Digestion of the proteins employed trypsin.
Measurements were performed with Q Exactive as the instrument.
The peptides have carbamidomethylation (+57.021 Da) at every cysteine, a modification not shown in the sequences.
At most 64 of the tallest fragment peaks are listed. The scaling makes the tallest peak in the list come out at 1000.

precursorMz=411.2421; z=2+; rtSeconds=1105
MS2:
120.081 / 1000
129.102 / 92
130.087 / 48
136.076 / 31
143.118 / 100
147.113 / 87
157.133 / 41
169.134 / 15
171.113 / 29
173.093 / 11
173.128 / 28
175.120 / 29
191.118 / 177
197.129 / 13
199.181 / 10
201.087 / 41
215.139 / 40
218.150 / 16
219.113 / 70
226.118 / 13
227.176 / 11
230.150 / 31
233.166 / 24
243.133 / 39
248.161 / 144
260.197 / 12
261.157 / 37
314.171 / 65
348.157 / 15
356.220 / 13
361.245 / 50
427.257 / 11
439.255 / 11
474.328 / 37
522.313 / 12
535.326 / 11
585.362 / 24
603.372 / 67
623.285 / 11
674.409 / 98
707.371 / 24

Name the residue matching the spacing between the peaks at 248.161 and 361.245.
Difference 113.084, in line with leucine or isoleucine (L/I) (residue mass 113.084).

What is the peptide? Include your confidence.
FAELLTK (secure)

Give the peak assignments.
120.081 imm F | 191.118 a2 | 248.161 y2 | 674.409 y6 | 129.102 y1-H2O | 147.113 y1 | 219.113 b2 | 603.372 y5 | 314.171 internal AEL | 361.245 y3 | 130.087 y1-NH3 | 201.087 internal AE | 215.139 internal LT | 243.133 internal EL | 474.328 y4 | 230.150 y2-H2O | 585.362 y5-H2O | 348.157 b3 | 356.220 internal ELL | 197.129 internal LT-H2O | 173.093 internal AE-CO | 227.176 internal LL | 427.257 internal AELL | 199.181 internal LL-CO